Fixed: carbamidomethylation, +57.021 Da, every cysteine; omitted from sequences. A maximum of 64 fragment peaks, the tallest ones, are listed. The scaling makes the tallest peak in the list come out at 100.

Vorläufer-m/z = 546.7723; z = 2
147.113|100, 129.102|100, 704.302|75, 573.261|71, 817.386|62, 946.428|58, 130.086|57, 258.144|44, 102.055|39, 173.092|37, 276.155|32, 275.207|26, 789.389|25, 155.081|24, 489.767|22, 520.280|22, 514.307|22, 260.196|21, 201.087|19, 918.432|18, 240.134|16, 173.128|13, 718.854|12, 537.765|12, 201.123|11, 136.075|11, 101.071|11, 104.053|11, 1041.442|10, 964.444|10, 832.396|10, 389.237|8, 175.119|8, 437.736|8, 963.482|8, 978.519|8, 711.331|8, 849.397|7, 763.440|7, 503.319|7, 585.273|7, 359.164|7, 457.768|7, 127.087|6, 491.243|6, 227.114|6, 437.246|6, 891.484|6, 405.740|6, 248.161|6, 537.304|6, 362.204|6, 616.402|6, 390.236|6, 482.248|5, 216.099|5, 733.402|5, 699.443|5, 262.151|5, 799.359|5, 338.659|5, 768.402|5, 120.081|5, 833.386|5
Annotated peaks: y1+ +K 147.11, y2+ +E 276.16, y3+ +L 389.24, y4+ +M 520.28, y7+ +DVD 849.40, b3+ +SRD 359.16, b5+ +VD 573.26, b6+ +M 704.30, b7+ +L 817.39, b8+ +E 946.43, y1-H2O+ 129.10, y1-NH3+ 130.09, y2-H2O+ 258.14, b2-NH3+ 227.11, a7+ 789.39, a8+ 918.43, parent-H2O++ 537.77, immonium E 102.06, immonium M 104.05
Assignment: SRDVDMLEK - 99%
Chemical formula: C44H77N13O17S; Error: +1.8 ppm; Matched intensity: 63%; Cleavages seen: 6 of 8; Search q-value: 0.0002; Source protein: Pyruvate kinase (AXG93_4080s1050, A0A176VWU9); Measured neutral mass: 1091.530 Da

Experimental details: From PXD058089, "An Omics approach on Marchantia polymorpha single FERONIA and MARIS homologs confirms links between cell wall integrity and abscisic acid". Origin (species): Marchantia polymorpha. Experimental condition: run type: fraction series; material: thallus with rhizoids; pooled conditions: Tak-1, Tak-2, Mpfer-1, Mpmri-1; extract: strong cation exchange fractionation; fraction: SCX fraction 7. The proteins were cleaved with trypsin. Peptides were fragmented with HCD and the spectra were recorded on Q Exactive Plus.